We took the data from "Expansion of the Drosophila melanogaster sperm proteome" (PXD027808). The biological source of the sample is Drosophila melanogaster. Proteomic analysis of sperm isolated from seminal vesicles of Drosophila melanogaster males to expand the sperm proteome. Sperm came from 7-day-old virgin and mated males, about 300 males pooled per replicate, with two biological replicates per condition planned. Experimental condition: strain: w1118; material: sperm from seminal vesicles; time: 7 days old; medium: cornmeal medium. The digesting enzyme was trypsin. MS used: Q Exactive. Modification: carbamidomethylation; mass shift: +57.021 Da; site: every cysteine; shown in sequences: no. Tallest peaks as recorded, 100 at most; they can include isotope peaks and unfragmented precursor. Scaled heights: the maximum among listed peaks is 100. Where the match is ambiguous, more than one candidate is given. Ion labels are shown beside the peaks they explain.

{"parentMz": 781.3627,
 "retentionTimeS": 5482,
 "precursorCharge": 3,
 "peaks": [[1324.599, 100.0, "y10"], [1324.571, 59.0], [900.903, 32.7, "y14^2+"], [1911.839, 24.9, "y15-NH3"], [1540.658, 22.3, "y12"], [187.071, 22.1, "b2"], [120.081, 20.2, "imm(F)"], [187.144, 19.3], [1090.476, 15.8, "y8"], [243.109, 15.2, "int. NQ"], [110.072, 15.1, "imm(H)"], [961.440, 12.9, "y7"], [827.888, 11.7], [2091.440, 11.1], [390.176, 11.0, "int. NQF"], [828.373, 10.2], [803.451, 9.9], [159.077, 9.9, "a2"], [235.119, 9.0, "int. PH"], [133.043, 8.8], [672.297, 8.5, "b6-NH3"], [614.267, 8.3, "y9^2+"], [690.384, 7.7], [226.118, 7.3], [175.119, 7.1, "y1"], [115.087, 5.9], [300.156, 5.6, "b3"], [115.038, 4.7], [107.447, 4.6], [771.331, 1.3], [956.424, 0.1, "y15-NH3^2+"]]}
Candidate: DALNQFLSEPHEFEEYFAR 99%
Chemical formula: C107H148N26O34 | Calculated monoisotopic mass: 2341.0651 Da | Backbone bonds with an ion: 9 of 18 | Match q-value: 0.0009 | Protein's organism: Drosophila melanogaster | Observed mass: 2341.066 Da | Order not fixed by the main ion series: D1-A2, N4-Q5, F6-L7, S8-E9, F13-A18